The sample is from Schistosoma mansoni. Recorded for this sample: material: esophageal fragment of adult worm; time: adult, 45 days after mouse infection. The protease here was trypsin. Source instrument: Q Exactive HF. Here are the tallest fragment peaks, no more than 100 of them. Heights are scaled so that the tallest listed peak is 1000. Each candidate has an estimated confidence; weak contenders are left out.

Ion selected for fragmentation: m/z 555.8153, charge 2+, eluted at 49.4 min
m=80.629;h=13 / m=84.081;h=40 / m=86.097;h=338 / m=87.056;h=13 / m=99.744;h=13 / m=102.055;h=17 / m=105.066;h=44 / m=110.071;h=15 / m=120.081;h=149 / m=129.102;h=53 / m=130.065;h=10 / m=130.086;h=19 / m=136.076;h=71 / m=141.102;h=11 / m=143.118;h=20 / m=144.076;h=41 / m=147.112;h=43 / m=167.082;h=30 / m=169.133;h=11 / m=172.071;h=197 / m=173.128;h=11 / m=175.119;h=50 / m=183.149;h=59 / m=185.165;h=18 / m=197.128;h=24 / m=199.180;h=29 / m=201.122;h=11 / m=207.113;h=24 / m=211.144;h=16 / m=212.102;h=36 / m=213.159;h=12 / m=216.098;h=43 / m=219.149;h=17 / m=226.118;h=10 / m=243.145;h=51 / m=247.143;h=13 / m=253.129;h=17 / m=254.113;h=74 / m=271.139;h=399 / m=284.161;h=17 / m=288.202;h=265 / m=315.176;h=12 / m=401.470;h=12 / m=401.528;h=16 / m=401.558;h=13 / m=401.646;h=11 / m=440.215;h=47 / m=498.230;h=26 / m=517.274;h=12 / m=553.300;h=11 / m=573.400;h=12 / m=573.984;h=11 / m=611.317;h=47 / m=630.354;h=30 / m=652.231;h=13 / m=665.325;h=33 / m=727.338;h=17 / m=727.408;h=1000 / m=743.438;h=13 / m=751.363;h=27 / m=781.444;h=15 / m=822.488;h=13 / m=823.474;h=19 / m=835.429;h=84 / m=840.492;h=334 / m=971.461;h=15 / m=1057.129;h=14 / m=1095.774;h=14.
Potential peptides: {"NGVIPINDLR": "99%"}
PTMs: none
Elemental formula: C48H83N15O15
Mass error: -2.9 ppm
Intensity explained: 71%
Backbone bonds with an ion: 7 of 9
Neutral mass: 1109.616 Da
Order taken from the database: N1-G2, N7-D8
Annotated peaks: 86.097 (Imm-L/I) | 87.056 (a1) | 144.076 (a2) | 172.071 (b2) | 175.119 (y1) | 183.149 (internal-IP-CO) | 185.165 (internal-VI-CO) | 211.144 (internal-IP) | 213.159 (internal-VI) | 243.145 (a3) | 253.129 (b3-H2O) | 254.113 (b3-NH3) | 271.139 (b3) | 288.202 (y2) | 440.215 (internal-PIND) | 517.274 (y4) | 553.300 (internal-PINDL) | 630.354 (y5) | 727.408 (y6) | 822.488 (y7-H2O) | 840.492 (y7)